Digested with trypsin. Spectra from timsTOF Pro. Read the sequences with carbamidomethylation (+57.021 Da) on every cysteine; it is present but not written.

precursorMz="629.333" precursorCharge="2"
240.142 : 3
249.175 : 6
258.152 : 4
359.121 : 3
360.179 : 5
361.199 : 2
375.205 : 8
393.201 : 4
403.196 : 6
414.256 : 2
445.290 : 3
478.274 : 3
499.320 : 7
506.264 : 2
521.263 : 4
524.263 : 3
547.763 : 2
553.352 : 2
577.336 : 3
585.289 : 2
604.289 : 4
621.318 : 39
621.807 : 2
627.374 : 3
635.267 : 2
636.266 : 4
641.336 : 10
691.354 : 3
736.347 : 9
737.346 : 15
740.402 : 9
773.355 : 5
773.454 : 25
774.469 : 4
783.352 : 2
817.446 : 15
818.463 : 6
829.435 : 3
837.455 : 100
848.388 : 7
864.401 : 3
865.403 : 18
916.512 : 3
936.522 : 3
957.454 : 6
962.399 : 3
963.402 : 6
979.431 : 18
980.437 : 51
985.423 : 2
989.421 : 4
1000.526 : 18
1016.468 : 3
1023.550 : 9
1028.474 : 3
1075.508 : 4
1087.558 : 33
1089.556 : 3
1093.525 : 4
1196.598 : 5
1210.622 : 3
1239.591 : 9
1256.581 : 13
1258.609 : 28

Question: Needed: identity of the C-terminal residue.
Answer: Lysine [K].

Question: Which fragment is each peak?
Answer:
403.196 b4-H2O
478.274 y4
577.336 y5-CH4SO
641.336 y5
691.354 int(PVYLAM(+15.99))
740.402 y6
837.455 y7
936.522 y8-CH4SO
1000.526 y8
1087.558 y9

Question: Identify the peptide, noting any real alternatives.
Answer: AVSYPVYLAM(+15.99)K
Reliability: secure, 99%
Alternative assignments: none close